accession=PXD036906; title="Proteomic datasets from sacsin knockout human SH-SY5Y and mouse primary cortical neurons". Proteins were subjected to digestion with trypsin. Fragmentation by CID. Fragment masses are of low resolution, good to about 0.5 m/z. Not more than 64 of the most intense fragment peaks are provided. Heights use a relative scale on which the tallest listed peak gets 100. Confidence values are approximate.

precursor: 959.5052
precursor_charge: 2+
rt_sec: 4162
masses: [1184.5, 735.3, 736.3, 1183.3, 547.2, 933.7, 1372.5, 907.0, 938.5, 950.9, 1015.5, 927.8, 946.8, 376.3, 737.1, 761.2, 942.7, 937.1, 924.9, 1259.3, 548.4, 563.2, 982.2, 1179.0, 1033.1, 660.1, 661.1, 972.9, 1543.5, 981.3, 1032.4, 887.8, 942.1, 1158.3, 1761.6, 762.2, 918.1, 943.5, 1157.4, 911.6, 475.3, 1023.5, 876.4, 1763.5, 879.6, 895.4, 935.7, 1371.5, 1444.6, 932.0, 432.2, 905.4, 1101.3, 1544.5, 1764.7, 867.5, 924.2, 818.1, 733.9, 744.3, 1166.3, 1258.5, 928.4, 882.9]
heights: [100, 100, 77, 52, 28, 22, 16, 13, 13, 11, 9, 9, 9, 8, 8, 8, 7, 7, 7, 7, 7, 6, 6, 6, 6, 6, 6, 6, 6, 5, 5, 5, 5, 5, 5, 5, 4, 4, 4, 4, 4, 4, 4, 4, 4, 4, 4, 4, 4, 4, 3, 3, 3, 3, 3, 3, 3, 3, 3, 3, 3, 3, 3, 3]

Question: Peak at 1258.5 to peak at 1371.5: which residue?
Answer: They sit 113.0 apart, and that matches leucine or isoleucine (L/I) (residue mass 113.1).

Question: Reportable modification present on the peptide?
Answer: Yes, it carries a TMT 6/10/11-plex tag on the N-terminus and a TMT 6/10/11-plex tag on K13.

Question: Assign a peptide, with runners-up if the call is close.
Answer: (tmt)-AMDITGYSDPYVK(tmt) (confidence 99%)

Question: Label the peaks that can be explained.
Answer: y4 735.3, b9 1183.3, b3 547.2, y1 376.3, b5 761.2, b3 M+1 548.4, b4 660.1, b7 981.3, b5 M+1 762.2, y8 1157.4, y2 475.3, y10 1371.5, b2 432.2, b6 818.1, y9 1258.5

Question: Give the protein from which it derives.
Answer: Synaptotagmin-6 (Syt6, Q9R0N8), residues 391 to 403.

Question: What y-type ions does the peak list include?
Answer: y1, y2, y4, y8, y9 and y10.